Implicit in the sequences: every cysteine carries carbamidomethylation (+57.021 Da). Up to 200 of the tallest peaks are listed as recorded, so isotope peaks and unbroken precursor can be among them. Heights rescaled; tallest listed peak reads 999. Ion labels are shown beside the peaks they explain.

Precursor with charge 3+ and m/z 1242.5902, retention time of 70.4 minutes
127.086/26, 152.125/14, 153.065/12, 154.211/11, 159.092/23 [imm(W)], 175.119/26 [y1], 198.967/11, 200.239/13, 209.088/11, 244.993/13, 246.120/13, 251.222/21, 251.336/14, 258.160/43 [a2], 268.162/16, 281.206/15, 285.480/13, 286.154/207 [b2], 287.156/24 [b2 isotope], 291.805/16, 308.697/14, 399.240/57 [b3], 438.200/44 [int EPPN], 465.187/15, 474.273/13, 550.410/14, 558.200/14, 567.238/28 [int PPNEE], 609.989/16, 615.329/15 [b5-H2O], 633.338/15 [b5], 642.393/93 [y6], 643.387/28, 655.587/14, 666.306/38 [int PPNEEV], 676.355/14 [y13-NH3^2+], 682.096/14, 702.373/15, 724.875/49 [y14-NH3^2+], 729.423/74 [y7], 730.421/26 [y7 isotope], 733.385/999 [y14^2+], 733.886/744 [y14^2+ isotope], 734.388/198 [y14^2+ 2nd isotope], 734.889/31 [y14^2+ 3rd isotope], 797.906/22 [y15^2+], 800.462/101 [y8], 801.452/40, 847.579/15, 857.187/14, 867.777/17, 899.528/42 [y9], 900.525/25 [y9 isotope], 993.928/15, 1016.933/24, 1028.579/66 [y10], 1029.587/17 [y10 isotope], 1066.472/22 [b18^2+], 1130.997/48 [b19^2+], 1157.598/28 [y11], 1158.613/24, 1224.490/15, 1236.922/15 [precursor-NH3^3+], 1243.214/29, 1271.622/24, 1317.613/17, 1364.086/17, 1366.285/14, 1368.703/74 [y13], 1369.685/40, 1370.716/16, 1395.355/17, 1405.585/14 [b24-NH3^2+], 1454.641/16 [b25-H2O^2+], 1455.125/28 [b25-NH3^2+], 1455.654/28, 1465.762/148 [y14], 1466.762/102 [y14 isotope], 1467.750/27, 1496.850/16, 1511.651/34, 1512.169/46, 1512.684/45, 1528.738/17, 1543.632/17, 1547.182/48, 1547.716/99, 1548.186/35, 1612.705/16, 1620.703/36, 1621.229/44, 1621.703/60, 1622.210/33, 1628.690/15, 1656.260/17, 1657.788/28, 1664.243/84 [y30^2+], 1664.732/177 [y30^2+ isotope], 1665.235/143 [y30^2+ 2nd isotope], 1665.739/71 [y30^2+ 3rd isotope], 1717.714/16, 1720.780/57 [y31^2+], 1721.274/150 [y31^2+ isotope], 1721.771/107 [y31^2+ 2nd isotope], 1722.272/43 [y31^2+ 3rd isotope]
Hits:
1. VWISFANFEIAHLEDDDEEPPNEEVASPTAVVR: fairly confident
Elemental formula: C166H245N41O57
Calculated monoisotopic mass: 3724.7533 Da
Explained intensity: 76%
Protein match: Pre-mRNA-splicing factor cwf4 (cwf4, P87312)
Taxon: Schizosaccharomyces pombe
Precursor neutral mass: 3724.749 Da
Residues whose order the peaks leave open: V1-W2, S4-F5, A6-E18, P21-N22, P28-V32

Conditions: Organism(s): Schizosaccharomyces pombe. The study asks which proteins associate with the essential fission yeast G-patch protein Cwf28, to place it within the spliceosome. Native Cwf28-containing complexes were isolated by tandem affinity purification from a TAP-tagged strain and identified by LC-MS/MS. Two biological replicates were each measured in technical duplicate, with no control pulldown. Experimental condition: strain: h- cwf28-TAP::KanMX4; genotype: Cwf28 C-terminally TAP-tagged; material: tandem affinity purification eluate from cells; treatment: bait: Cwf28-TAP; medium: YE + 5S, 32 °C; extract: tandem affinity purification, tryptic digest. Cleaved with trypsin. These are HCD spectra acquired on LTQ Orbitrap Elite.